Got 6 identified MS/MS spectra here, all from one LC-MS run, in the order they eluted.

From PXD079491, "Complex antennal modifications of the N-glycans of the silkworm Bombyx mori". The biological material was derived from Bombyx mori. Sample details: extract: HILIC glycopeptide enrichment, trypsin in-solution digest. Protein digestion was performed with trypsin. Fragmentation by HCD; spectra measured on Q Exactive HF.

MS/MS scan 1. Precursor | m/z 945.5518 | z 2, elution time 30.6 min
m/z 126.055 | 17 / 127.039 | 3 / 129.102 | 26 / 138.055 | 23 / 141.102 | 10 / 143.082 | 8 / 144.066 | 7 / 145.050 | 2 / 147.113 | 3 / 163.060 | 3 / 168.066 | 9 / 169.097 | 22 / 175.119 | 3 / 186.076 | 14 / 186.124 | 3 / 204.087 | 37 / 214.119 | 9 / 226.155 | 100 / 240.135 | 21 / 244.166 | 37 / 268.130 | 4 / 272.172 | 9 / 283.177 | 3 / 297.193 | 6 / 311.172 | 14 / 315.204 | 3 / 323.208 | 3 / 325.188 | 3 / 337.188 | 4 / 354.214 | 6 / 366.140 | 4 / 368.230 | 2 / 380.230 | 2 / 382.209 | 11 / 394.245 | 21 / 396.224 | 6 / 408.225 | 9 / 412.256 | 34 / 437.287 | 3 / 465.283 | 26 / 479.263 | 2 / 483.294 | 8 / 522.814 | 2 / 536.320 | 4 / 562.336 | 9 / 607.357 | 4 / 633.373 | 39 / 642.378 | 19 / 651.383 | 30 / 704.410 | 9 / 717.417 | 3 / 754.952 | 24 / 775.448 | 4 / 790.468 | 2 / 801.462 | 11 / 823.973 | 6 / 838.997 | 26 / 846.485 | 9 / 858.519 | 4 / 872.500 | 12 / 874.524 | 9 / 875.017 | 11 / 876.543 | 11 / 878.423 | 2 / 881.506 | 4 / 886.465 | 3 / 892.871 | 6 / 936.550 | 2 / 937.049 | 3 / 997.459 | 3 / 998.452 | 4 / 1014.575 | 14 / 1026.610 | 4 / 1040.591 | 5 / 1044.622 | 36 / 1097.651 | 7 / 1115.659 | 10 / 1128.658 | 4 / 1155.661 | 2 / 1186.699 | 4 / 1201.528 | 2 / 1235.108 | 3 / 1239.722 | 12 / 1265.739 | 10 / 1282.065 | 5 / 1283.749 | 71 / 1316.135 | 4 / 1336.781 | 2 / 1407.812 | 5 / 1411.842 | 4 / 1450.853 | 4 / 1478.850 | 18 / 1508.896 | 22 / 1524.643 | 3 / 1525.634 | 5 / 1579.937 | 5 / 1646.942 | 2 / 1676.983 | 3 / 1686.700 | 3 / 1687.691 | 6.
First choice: AAAPAPKPAAPAPKPAAPAPK (0.99)
Calculated mass: 1889.0887 Da
Taxon: Bombyx mori
Annotation: 129.10 is y1-H2O; 141.10 is int(AP-CO); 143.08 is b2; 147.11 is y1; 169.10 is int(AP); 186.12 is a3; 214.12 is b3; 226.16 is y2-H2O; 240.14 is int(AAP); 244.17 is y2; 283.18 is a4; 297.19 is y3-H2O; 311.17 is b4; 315.20 is y3; 323.21 is int(PKP); 337.19 is int(APAP); 354.21 is a5; 368.23 is int(KPAA); 382.21 is b5; 394.25 is y4-H2O; 408.23 is int(PAAPA); 412.26 is y4; 465.28 is int(PKPAA); 479.26 is b6; 483.29 is y5; 522.81 is y11(2+); 562.34 is int(PAPKPA); 607.36 is b7; 642.38 is y14(2+); 651.38 is y7; 704.41 is b8; 754.95 is y16(2+); 775.45 is b9; 790.47 is y17(2+); 823.97 is b19(2+); 839.00 is y18(2+); 846.49 is b10; 872.50 is b20(2+); 874.52 is y19(2+); 936.55 is precursor-H2O(2+); 937.05 is precursor-NH3(2+); 1014.58 is b12; 1044.62 is y11; 1115.66 is y12; 1186.70 is y13; 1239.72 is b14; 1283.75 is y14; 1336.78 is b15; 1407.81 is b16; 1411.84 is y15; 1450.85 is a17; 1478.85 is b17; 1508.90 is y16; 1579.94 is y17; 1646.94 is b19; 1676.98 is y18

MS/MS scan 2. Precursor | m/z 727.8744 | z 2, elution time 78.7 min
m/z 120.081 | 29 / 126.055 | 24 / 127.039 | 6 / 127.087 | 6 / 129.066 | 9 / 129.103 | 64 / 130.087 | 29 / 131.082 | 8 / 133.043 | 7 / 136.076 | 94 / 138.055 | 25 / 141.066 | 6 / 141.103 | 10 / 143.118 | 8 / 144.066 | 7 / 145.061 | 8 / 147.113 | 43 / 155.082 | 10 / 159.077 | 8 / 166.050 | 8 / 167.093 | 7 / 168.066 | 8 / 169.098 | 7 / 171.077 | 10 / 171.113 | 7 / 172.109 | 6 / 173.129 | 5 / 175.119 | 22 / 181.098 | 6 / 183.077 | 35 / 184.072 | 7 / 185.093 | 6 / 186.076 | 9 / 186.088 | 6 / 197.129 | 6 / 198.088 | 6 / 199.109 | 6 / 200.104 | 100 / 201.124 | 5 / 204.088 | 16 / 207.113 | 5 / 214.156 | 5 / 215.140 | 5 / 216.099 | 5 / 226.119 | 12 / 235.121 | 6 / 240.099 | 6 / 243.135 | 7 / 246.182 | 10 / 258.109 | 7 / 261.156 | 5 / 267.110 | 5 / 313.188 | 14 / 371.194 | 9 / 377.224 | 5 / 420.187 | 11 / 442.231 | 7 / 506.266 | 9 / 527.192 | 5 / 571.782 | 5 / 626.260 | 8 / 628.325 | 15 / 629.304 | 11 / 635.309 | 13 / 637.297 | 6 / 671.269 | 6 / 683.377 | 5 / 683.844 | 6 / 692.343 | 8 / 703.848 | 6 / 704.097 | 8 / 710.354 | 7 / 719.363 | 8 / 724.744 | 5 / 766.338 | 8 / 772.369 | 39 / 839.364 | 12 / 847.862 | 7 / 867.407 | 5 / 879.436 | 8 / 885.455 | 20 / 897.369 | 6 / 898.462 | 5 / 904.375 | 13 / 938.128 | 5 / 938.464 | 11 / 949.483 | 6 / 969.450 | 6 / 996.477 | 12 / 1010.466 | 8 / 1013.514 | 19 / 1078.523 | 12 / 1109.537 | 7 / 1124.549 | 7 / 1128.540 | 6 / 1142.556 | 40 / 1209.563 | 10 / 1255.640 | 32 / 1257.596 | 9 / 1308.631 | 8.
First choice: AQIEQIHEEMVK (0.99)
Calculated mass: 1453.7235 Da
Taxon: Bombyx mori
Annotation: 129.10 is y1-H2O; 130.09 is y1-NH3; 147.11 is y1; 172.11 is a2; 183.08 is b2-NH3; 200.10 is b2; 215.14 is int(IE-CO); 240.10 is int(EQ-H2O); 243.14 is int(IE); 246.18 is y2; 258.11 is int(EQ); 267.11 is int(HE); 313.19 is b3; 371.19 is int(QIE); 377.22 is y3; 442.23 is b4; 506.27 is y4; 527.19 is int(HEEM); 571.78 is y9(2+); 628.33 is y10(2+); 635.31 is y5; 683.38 is b6; 683.84 is y11-NH3(2+); 719.36 is precursor-NH3(2+); 772.37 is y6; 885.46 is y7; 949.48 is b8; 996.48 is y8-NH3; 1013.51 is y8; 1078.52 is b9; 1124.55 is y9-H2O; 1142.56 is y9; 1209.56 is b10; 1255.64 is y10; 1308.63 is b11

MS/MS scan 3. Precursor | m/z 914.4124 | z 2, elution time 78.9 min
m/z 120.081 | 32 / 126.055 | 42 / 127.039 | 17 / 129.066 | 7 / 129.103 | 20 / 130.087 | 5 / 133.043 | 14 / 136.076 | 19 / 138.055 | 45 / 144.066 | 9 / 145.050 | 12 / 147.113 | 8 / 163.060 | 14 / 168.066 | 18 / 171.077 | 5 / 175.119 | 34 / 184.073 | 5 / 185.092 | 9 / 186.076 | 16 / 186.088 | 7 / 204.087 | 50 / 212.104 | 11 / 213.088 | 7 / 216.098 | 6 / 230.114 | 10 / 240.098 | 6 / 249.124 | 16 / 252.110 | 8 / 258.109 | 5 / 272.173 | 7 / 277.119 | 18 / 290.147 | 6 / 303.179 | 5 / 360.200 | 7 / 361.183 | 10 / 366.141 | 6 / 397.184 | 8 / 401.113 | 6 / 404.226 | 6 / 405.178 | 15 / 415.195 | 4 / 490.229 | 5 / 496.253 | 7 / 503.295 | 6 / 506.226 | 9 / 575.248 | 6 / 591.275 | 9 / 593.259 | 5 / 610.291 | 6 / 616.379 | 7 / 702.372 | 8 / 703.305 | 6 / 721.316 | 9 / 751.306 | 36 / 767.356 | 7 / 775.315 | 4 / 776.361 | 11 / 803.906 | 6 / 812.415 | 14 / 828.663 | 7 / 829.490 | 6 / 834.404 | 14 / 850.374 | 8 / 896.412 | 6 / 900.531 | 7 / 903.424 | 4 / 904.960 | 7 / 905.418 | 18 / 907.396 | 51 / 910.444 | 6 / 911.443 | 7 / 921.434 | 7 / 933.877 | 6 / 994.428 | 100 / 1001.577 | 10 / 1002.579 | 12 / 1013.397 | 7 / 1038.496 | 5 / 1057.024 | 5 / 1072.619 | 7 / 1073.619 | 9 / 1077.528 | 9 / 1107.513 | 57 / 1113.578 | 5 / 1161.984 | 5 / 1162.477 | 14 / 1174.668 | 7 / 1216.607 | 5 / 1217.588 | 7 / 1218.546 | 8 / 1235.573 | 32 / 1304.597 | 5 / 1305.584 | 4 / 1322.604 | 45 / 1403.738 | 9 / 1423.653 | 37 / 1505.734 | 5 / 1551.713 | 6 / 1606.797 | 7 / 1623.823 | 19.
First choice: FEQTSQLSGVC(cam)TEADR (0.99)
Calculated mass: 1826.8105 Da
Taxon: Bombyx mori
Annotation: 120.08 is imm. F; 133.04 is imm. C(cam); 175.12 is y1; 212.10 is int(QT-H2O); 216.10 is int(SQ); 230.11 is int(QT); 240.10 is int(EQ-H2O); 249.12 is a2; 258.11 is int(EQ); 277.12 is b2; 290.15 is y2; 361.18 is y3; 405.18 is b3; 490.23 is y4; 506.23 is b4; 575.25 is b5-H2O; 591.28 is y5; 593.26 is b5; 703.31 is b6-H2O; 721.32 is b6; 751.31 is y6; 767.36 is y14-H2O(2+); 776.36 is y14(2+); 834.40 is b7; 850.37 is y7; 903.42 is b8-H2O; 905.42 is precursor-H2O(2+); 907.40 is y8; 921.43 is b8; 994.43 is y9; 1077.53 is b10; 1107.51 is y10; 1218.55 is y11-NH3; 1235.57 is y11; 1304.60 is y12-H2O; 1305.58 is y12-NH3; 1322.60 is y12; 1423.65 is y13; 1551.71 is y14

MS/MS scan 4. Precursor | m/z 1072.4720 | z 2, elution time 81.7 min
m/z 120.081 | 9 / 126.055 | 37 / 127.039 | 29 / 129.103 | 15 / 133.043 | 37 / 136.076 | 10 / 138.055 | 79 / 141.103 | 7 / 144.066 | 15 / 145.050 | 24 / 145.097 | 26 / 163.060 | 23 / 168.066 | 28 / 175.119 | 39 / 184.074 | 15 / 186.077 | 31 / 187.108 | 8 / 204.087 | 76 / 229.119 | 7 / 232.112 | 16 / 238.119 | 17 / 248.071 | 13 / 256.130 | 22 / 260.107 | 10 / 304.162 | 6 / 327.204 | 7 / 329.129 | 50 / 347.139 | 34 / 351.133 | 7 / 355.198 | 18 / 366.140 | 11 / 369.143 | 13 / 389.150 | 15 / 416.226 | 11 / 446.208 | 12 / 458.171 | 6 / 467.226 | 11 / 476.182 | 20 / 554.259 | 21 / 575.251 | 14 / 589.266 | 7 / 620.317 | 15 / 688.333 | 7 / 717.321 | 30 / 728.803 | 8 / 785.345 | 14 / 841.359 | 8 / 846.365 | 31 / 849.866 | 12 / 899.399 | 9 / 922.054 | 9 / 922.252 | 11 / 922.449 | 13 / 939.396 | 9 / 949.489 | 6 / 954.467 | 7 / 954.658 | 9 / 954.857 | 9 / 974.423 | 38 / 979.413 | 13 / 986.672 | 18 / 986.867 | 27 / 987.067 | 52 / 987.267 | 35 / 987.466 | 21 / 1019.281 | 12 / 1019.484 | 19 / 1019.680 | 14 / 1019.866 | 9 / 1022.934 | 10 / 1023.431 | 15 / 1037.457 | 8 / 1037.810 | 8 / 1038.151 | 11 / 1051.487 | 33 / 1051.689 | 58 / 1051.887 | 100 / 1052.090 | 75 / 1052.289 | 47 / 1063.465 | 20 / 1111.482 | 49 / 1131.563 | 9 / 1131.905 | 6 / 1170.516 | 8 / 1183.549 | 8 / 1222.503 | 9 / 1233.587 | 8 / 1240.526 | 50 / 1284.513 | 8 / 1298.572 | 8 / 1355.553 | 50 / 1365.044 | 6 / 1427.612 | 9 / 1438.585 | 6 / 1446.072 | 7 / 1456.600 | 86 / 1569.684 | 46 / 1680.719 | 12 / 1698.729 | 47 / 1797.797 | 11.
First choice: VSC(cam)VELTDEHQEYSYER (0.99)
Calculated mass: 2142.9164 Da
Annotation: 133.04 is imm. C(cam); 136.08 is imm. Y; 175.12 is y1; 187.11 is b2; 304.16 is y2; 329.13 is b3-H2O; 347.14 is b3; 389.15 is int(C(cam)VE); 446.21 is b4; 467.23 is y3; 476.18 is int(SC(cam)VE); 554.26 is y4; 575.25 is b5; 688.33 is b6; 717.32 is y5; 728.80 is y11(2+); 785.35 is y12(2+); 841.36 is y13-NH3(2+); 846.37 is y6; 849.87 is y13(2+); 899.40 is y14(2+); 974.42 is y7; 979.41 is y15(2+); 1022.93 is y16(2+); 1023.43 is y16(2+) 13C; 1063.47 is precursor-H2O(2+); 1111.48 is y8; 1170.52 is b10; 1222.50 is y9-H2O; 1240.53 is y9; 1298.57 is b11; 1355.55 is y10; 1427.61 is b12; 1438.59 is y11-H2O; 1456.60 is y11; 1569.68 is y12; 1680.72 is y13-H2O; 1698.73 is y13; 1797.80 is y14

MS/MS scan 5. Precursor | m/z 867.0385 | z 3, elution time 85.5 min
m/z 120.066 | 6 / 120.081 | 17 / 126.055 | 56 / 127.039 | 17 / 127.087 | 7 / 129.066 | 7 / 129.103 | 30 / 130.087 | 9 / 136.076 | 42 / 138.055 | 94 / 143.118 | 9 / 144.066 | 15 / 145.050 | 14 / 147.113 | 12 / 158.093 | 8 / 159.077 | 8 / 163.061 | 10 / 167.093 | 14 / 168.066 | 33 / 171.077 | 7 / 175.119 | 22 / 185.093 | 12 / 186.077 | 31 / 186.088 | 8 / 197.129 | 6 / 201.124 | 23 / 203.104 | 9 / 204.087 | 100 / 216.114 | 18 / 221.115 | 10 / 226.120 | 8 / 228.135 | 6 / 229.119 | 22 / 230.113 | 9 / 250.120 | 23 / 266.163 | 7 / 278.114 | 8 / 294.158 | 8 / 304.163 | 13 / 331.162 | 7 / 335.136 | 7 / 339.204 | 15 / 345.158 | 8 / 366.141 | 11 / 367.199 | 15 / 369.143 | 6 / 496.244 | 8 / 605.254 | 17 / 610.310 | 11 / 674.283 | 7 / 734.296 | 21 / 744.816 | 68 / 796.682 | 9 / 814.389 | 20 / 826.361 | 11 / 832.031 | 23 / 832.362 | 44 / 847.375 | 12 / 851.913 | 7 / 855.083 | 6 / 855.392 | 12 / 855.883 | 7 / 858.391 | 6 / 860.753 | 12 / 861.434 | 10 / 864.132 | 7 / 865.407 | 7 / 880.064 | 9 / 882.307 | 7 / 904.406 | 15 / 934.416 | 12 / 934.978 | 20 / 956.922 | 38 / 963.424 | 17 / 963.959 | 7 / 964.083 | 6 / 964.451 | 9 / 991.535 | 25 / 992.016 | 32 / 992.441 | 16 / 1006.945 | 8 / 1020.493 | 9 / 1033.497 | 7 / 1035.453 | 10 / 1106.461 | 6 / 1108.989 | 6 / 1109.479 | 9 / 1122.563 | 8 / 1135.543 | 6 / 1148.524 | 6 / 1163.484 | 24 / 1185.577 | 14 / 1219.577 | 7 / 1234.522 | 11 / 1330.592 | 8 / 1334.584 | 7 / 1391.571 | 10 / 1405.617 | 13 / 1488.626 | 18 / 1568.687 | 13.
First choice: VSDLSDTESDASSAAGDSGIEGEDER (0.90)
Calculated mass: 2598.0689 Da
Taxon: Bombyx mori
Annotation: 158.09 is y1-NH3; 175.12 is y1; 304.16 is y2; 605.25 is y5; 734.30 is y6; 847.38 is b8; 904.41 is y8; 1106.46 is y10; 1163.48 is y11; 1234.52 is y12

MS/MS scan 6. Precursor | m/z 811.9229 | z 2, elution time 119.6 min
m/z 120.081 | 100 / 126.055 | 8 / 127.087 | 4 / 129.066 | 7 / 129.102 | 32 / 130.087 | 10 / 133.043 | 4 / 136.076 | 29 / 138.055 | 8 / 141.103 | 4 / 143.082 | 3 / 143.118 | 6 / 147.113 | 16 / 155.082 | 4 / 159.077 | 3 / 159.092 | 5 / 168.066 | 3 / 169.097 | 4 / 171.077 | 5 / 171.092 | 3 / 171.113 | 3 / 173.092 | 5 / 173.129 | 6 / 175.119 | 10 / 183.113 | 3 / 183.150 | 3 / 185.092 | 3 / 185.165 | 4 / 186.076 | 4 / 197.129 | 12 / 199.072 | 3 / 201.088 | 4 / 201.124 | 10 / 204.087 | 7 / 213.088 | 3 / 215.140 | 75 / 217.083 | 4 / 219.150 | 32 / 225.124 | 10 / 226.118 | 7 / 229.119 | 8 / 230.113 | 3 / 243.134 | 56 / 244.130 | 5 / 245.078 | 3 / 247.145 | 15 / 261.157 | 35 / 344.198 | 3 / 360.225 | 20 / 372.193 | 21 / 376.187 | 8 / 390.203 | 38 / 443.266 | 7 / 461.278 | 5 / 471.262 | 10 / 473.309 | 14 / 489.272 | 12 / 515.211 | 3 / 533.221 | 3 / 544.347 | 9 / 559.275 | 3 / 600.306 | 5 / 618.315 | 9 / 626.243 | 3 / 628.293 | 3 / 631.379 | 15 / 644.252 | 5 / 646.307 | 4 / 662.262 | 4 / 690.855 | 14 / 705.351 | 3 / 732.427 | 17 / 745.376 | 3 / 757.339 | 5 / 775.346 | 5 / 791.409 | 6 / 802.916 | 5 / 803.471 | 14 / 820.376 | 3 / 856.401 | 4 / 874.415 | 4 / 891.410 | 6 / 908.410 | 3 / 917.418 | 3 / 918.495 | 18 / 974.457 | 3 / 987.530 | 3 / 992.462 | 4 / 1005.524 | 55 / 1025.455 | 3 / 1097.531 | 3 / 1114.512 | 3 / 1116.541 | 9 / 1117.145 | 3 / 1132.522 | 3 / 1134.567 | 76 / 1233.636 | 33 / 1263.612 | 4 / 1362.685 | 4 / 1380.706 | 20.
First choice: EIFVESDATSALVNK (0.99)
Calculated mass: 1621.8199 Da
Annotation: 120.08 is imm. F; 129.10 is y1-H2O; 130.09 is y1-NH3; 147.11 is y1; 155.08 is int(AT-H2O); 159.08 is int(SA); 173.09 is int(AT); 199.07 is int(ES-H2O); 201.12 is int(VE-CO); 215.14 is a2; 217.08 is int(ES); 219.15 is int(FV-CO); 225.12 is b2-H2O; 229.12 is int(VE); 243.13 is b2; 244.13 is y2-NH3; 247.15 is int(FV); 261.16 is y2; 360.23 is y3; 372.19 is b3-H2O; 376.19 is int(FVE); 390.20 is b3; 461.28 is a4; 471.26 is b4-H2O; 473.31 is y4; 489.27 is b4; 544.35 is y5; 559.28 is y11-NH3(2+); 600.31 is b5-H2O; 618.32 is b5; 631.38 is y6; 690.86 is y13(2+); 705.35 is b6; 732.43 is y7; 802.92 is precursor-H2O(2+); 803.47 is y8; 820.38 is b7; 891.41 is b8; 918.50 is y9; 974.46 is b9-H2O; 992.46 is b9; 1005.52 is y10; 1132.52 is b11-H2O; 1134.57 is y11; 1233.64 is y12; 1263.61 is b12; 1362.69 is b13; 1380.71 is y13